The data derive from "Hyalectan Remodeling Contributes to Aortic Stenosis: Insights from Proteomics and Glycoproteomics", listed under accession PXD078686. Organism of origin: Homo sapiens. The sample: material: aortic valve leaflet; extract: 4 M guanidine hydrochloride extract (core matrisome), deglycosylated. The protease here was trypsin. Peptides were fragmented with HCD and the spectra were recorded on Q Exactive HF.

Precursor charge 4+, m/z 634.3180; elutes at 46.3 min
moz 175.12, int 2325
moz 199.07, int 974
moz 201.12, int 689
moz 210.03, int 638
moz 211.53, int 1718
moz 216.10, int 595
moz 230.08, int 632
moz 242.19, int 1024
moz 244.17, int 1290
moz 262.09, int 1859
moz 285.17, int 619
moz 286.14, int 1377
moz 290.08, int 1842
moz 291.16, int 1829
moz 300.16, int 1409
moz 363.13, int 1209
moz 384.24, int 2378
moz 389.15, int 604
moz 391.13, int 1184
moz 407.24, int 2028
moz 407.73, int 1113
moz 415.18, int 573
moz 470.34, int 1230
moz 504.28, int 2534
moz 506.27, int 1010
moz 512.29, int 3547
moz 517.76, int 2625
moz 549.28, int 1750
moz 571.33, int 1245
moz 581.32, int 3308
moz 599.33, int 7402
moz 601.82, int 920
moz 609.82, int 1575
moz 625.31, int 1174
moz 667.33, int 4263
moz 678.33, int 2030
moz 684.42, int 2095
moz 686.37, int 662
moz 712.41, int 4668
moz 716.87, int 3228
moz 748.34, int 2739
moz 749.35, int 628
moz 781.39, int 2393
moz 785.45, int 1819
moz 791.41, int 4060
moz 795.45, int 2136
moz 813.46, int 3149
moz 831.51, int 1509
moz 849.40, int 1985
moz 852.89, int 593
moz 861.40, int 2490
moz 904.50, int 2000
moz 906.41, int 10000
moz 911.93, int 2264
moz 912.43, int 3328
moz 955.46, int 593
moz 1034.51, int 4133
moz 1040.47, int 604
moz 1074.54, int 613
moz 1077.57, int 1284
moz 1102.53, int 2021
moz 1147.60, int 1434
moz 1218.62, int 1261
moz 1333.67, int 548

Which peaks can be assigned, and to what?
y1 +R at 175.12; y4 +SLE at 504.28; y6 +N(+0.98)E at 748.34; y7 +T at 849.40; y8 +G at 906.41; y9 +K at 1034.51; y9++ at 517.76; y10 +L at 1147.60; y11 +A at 1218.62; y11++ at 609.82; y12 +D at 1333.67; y12++ at 667.33; y13++ +V at 716.87; y14++ +E at 781.39; y15++ +C(+57.02) at 861.40; y16++ +T at 911.93; b2 +RQ at 285.17; b3 +V at 384.24; b4 +Q at 512.29; b5 +S at 599.33; b5++ at 300.16; b6 +L at 712.41; b7 +T at 813.46; b7++ at 407.24; b9 +C(+57.02)E at 1102.53; y15-NH3++ at 852.89; b5-H2O at 581.32; b5-H2O++ at 291.16; b7-H2O at 795.45; a5 at 571.33; a6 at 684.42; a9 at 1074.54; internal SL at 201.12; internal QS at 216.10; internal LK at 242.19; internal TC(+57.02) at 262.09; internal VDA at 286.14; internal C(+57.02)E at 290.08; internal C(+57.02)EV at 389.15; internal TC(+57.02)E at 391.13; internal EVDA at 415.18; y16++ M+1 at 912.43

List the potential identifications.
{"RQVQSLTC(+57.02)EVDALKGTN(+0.98)ESLER": "very likely, 95%"}